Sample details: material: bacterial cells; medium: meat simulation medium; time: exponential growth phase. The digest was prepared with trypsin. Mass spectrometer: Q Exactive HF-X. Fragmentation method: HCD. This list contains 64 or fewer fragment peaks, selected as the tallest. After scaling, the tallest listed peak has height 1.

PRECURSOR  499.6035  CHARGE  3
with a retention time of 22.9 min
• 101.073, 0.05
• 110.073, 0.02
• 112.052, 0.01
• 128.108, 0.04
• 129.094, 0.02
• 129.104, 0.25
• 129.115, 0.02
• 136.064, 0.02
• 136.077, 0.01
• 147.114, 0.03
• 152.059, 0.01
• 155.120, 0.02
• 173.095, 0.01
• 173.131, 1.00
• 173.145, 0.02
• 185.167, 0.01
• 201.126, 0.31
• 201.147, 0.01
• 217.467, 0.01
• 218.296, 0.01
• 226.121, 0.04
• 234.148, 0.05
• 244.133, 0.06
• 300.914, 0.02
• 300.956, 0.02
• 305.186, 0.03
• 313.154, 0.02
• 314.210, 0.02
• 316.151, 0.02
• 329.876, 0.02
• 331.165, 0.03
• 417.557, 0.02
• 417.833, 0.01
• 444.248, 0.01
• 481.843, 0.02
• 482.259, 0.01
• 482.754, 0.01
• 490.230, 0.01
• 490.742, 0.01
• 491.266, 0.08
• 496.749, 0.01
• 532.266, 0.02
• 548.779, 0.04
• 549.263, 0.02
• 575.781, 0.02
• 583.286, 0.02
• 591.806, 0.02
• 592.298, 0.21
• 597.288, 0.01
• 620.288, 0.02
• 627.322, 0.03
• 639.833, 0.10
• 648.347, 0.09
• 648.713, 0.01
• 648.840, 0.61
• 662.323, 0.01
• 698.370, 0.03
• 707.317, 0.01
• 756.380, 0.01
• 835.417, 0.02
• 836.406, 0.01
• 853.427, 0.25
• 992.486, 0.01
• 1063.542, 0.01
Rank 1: TVLSN[Deamidated]KPEQGHASK
Probability: 99%
Molecular formula: C63H105N19O23
Monoisotopic mass: 1495.7631 Da
Intensity explained: 83%
Precursor neutral mass: 1495.789 Da
Residues whose order the peaks leave open: Q9-H11
Matched peaks:
* 101.073 = imm Q
* 110.073 = imm H
* 129.104 = y1-H2O
* 147.114 = y1
* 173.131 = a2
* 201.126 = b2
* 234.148 = y2
* 244.133 = internal-N[Deamidated]K
* 305.186 = y3
* 313.154 = internal-SN[Deamidated]K-H2O
* 314.210 = b3
* 331.165 = internal-SN[Deamidated]K
* 444.248 = internal-LSN[Deamidated]K
* 482.259 = y9-H2O^2
* 482.754 = y9-NH3^2
* 491.266 = y9^2
* 548.779 = y10^2
* 583.286 = y11-H2O^2
* 592.298 = y11^2
* 620.288 = internal-PEQGHA
* 627.322 = y6
* 639.833 = y12-H2O^2
* 648.840 = y12^2
* 698.370 = y13^2
* 756.380 = y7
* 835.417 = y8-H2O
* 836.406 = y8-NH3
* 853.427 = y8